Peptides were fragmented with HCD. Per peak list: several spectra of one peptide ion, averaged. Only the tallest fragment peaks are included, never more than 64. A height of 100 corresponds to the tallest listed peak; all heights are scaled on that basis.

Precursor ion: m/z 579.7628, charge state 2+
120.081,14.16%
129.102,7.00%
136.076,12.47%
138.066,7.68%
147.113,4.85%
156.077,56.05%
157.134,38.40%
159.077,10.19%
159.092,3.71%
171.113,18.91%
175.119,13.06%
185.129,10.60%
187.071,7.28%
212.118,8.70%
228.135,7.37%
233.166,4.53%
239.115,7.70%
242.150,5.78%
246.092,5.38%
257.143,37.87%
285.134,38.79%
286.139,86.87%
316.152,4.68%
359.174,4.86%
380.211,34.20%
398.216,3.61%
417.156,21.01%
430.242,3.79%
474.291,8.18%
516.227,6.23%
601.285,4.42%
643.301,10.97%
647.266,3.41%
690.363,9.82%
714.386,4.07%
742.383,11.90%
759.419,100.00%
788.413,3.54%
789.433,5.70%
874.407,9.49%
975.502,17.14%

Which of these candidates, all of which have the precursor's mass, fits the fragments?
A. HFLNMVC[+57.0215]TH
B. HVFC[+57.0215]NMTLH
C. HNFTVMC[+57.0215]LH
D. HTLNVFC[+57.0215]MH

Answer A: HFLNMVC[+57.0215]TH. Matches among the b and y ions: 9 for A, 1 for B, 1 for C and 2 for D.

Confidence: 0.99
Explained peaks:
mz,ion
120.081,Imm-F
138.066,y1-H2O
156.077,y1
239.115,y2-H2O
257.143,a2
285.134,b2
359.174,int. LNM
380.211,b3-H2O
398.216,b3
417.156,y3
516.227,y4
643.301,b5
647.266,y5
714.386,a6
742.383,b6
874.407,y7